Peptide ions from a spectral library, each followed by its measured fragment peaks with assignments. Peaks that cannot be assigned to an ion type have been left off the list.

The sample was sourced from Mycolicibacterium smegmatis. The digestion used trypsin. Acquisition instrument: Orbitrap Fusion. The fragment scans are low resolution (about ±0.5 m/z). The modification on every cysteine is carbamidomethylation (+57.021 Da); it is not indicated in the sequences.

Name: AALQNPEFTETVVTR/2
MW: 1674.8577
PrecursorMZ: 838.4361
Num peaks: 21
175.1 16 y1
276.1 9 y2
356.2 6 a4
375.2 11 y3
384.3 9 b4
481.3 7 b5-NH3
498.3 5 b5
532.3 5 y9-H2O++
575.4 11 y5
589.7 12 y10++
704.6 6 y6
805.5 17 y7
829.5 6 p-H2O++
952.5 23 y8
953.6 7 y8 isotope
972.6 6 b9
1081.6 7 y9
1178.7 100 y10
1179.7 26 y10 isotope
1292.7 27 y11
1293.7 11 y11 isotope
How sure: 0.99

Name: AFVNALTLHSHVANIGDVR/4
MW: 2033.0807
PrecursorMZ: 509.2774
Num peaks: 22
120.2 38 imm. F
157.2 7 y1-H2O
158.0 16 y1-NH3
175.1 12 y1
191.1 66 a2
219.1 37 b2
274.2 100 y2
446.3 16 y4
491.0 8 y9++
528.1 8 b10++
534.5 7 y10++
594.1 13 y11-H2O++
673.4 13 y6
710.2 17 y13++
744.5 22 y7
745.5 6 y7 isotope
802.1 11 y15++
843.5 10 y8
859.1 9 y16++
980.6 13 y9
981.5 5 y9 isotope
1067.6 14 y10
How sure: 0.99

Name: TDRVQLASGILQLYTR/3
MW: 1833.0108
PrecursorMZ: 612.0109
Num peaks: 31
136.1 19 imm. Y
158.1 9 y1-NH3
175.1 41 y1
258.2 13 y2-H2O
276.2 25 y2
355.2 35 b3-H2O
357.1 31 b6++
373.3 10 b3
439.2 45 y3
440.2 13 y3 isotope
552.3 66 y4
553.4 22 y4 isotope
600.4 30 b5
601.3 10 b5 isotope
662.4 9 y5-H2O
663.4 25 y5-NH3
664.4 12 y5-NH3 isotope
680.4 100 y5
681.4 24 y5 isotope
685.4 15 a6
713.4 22 b6
784.4 14 b7
793.5 85 y6
794.5 23 y6 isotope
928.6 91 b9
929.5 39 b9 isotope
963.6 25 y8
1041.7 37 b10
1042.6 21 b10 isotope
1050.7 32 y9
1051.6 17 y9 isotope
How sure: 0.99

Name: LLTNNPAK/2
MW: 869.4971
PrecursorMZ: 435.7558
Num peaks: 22
129.2 16 y1-H2O
147.1 19 y1
199.3 100 a2
218.1 13 y2
227.2 18 b2
297.2 8 y3-H2O
315.3 99 y3
411.2 5 y4-H2O
412.3 13 y4-NH3
429.3 16 y4
430.3 5 y4 isotope
526.3 6 y5-NH3
538.3 7 b5-H2O
543.3 14 y5
544.3 3 y5 isotope
626.4 3 y6-H2O
627.4 7 y6-NH3
644.4 86 y6
645.4 19 y6 isotope
739.5 9 y7-H2O
757.4 24 y7
758.4 7 y7 isotope
How sure: 0.99